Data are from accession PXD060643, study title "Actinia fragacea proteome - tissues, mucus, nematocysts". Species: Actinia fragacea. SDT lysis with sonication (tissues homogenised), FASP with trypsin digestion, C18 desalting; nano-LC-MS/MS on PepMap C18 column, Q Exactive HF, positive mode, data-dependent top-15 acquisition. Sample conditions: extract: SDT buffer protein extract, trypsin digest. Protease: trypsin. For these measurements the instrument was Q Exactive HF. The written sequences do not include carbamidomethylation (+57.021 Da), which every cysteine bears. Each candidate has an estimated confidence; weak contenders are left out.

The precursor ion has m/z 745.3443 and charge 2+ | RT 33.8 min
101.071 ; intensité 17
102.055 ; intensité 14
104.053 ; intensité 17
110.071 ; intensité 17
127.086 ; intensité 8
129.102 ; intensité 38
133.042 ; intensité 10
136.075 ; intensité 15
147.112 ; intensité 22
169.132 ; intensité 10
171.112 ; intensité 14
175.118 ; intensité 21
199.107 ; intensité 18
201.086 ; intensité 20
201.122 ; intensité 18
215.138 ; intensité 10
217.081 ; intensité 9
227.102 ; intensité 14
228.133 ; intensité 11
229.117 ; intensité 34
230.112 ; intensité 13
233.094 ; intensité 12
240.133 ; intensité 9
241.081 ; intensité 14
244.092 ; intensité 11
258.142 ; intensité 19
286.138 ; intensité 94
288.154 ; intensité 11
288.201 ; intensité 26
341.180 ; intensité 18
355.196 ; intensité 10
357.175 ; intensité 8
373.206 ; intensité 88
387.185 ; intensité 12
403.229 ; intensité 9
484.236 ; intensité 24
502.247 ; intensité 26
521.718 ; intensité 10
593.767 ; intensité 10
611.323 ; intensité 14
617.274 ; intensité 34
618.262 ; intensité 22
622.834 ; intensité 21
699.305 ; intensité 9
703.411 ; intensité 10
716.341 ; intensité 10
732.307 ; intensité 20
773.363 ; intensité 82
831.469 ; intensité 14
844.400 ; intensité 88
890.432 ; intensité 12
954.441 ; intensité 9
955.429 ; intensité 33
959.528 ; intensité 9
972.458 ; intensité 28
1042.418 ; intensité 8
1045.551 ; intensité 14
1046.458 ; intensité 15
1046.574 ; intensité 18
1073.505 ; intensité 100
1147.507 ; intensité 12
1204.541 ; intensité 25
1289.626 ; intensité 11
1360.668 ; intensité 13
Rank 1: GDLMTQAGVDEPEK
Match confidence: 0.99
PTMs: none
Calculated mass: 1488.6766 Da
Cleavages seen: 10 of 13
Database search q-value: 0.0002
Source protein: Heat shock factor-binding protein 1 (LOC116299072, A0A6P8ICN9)
Position in protein: 61-74
Termini: one end was not made by the enzyme
Stretches of unproven order: G1-L3, P12-E13
Peak annotations: 101.071 -> imm Q; 102.055 -> imm E; 104.053 -> imm M; 129.102 -> y1-18; 147.112 -> y1; 199.107 -> int EP-28; 201.122 -> int DL-28; 227.102 -> int EP; 228.133 -> int AGV; 229.117 -> int DL; 230.112 -> int TQ; 233.094 -> int MT; 258.142 -> a3; 286.138 -> b3; 355.196 -> y3-18; 373.206 -> y3; 387.185 -> y7^2; 484.236 -> y4-18; 502.247 -> y4; 593.767 -> y11-18^2; 617.274 -> y5; 699.305 -> b7-18; 716.341 -> y6; 773.363 -> y7; 844.400 -> y8; 954.441 -> y9-18; 955.429 -> y9-17; 972.458 -> y9; 1073.505 -> y10; 1204.541 -> y11